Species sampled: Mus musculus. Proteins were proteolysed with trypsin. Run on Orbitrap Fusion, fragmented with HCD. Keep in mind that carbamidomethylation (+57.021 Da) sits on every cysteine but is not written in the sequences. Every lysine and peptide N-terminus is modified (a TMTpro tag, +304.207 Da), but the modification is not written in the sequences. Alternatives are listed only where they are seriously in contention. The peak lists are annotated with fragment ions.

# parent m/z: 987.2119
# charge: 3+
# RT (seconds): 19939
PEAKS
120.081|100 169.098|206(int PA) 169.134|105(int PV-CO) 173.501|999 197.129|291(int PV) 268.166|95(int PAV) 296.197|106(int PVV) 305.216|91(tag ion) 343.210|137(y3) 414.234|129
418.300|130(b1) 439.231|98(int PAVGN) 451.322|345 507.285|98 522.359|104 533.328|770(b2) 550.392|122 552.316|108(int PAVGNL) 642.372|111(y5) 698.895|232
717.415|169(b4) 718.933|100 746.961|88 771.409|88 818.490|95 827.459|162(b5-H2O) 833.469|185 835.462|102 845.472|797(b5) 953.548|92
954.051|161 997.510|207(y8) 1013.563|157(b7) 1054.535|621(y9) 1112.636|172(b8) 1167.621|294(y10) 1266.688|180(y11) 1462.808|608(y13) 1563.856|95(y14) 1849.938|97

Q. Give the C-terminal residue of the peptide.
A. Arginine, written R.

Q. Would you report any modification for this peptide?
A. No modifications to list.

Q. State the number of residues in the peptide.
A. The peptide has 25 residues.

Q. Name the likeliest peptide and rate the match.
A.
- LDPSQPAVGNLTPVVLGPEELWPAR, probability 0.99

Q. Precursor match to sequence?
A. Taking 987.2119 as the calculated m/z, the error equals 0.0 ppm.

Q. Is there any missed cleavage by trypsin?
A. Missed cleavages: none.

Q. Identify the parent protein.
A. Caspase-9 (Casp9, Q8C3Q9), residues 129 to 153.